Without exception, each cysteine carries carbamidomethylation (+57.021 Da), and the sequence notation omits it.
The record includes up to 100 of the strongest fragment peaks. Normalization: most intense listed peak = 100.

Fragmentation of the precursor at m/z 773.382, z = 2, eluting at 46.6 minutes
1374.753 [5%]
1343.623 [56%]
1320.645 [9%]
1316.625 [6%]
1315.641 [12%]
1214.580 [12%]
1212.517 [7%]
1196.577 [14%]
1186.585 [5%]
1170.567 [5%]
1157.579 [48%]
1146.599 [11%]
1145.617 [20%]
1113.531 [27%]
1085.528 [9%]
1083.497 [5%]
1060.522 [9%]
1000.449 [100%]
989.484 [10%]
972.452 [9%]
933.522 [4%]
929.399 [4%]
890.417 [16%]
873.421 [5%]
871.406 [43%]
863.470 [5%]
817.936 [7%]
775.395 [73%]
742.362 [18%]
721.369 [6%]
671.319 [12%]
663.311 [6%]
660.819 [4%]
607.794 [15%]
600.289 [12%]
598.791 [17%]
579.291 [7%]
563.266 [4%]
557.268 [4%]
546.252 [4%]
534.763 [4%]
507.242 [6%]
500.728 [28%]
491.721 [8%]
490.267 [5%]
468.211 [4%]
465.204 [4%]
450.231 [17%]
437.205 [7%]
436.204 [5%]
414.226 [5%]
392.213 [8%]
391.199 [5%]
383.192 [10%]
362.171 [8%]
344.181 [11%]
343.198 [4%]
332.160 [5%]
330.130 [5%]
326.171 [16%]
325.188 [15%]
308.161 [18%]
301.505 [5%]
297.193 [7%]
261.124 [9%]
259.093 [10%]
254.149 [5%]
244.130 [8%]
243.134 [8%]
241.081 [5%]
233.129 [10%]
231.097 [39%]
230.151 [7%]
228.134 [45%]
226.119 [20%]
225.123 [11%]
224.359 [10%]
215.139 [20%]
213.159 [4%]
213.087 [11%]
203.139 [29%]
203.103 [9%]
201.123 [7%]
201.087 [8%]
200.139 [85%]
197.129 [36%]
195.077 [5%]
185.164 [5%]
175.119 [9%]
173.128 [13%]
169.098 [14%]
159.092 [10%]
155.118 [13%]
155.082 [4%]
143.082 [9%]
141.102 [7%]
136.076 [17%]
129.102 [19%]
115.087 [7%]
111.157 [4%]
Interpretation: AWRGEAAEELTEIA, probability 0.50 / AWRGEAAEEITEIA, probability 0.50
Neutral mass: 1544.749 Da
Assignments, assuming the first: b9 at 1000.449 | b12 at 1343.623 | b8 at 871.406 | y2 at 203.139 | b9++ at 500.728 | b10 at 1113.531 | b7 at 742.362 | b11-H2O++ at 598.791 | int. ELT-H2O at 326.171 | b11++ at 607.794 | b11-H2O at 1196.577 | b5 at 600.289 | b11 at 1214.580 | int. ELT at 344.181 | immonium W at 159.092 | a9 at 972.452 | b9-H2O++ at 491.721 | b12-H2O++ at 663.311 | b8++ at 436.204 | int. AEE at 330.130 | b3 at 414.226 | a11 at 1186.585 | b10++ at 557.268

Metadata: Material from Streptomyces peucetius subsp. caesius was analysed. Peptides were generated by digestion with trypsin. Acquisition details: instrument Q Exactive HF, fragmentation HCD.